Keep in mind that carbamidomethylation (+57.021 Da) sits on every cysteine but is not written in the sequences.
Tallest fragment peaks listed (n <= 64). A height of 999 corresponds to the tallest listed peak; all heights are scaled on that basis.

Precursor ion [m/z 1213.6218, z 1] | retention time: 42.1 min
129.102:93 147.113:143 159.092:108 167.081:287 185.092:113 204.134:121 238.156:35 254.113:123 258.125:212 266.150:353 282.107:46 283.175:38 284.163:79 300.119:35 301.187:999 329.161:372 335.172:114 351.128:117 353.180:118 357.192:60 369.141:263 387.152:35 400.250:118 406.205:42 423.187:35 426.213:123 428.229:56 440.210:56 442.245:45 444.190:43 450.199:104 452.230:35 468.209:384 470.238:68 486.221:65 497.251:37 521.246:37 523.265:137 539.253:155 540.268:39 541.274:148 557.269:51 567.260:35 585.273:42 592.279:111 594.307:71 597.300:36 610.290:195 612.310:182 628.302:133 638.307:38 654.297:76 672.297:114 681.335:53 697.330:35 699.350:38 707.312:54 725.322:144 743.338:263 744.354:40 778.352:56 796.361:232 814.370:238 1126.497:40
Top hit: DSPSVWAAVPGK
Posterior probability: 0.99
Other contenders: nothing close
Modifications: none; Calculated monoisotopic mass: 1212.6139 Da; Share of listed intensity explained: 53%; Species: Mus musculus; Observed mass: 1212.615 Da; Order not fixed by the main ion series: D1-P3
Ions assigned: y3+ = 301.187, int. WAA = 329.161, int. PSV-H2O = 266.150, b7+ = 743.338, b8+ = 814.370, b8-H2O+ = 796.361, int. PSVWAA = 612.310, int. PSVWA = 541.274, b7-H2O+ = 725.322, y1+ = 147.113, y2+ = 204.134, y4+ = 400.250, b6+ = 672.297, W immonium = 159.092, y1-H2O+ = 129.102, int. PSV = 284.163, b6-H2O+ = 654.297, int. PSVW = 470.238, b5+ = 486.221, int. VWA = 357.192, int. VWAA = 428.229, y3-H2O+ = 283.175, b4+ = 387.152, b3+ = 300.119

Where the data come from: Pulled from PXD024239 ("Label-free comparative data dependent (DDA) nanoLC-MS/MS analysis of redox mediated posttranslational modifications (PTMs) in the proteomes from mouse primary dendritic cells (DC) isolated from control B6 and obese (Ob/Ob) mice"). The sample under study is from Mus musculus. Enzyme: trypsin. The experiment used Q Exactive HF as its mass spectrometer.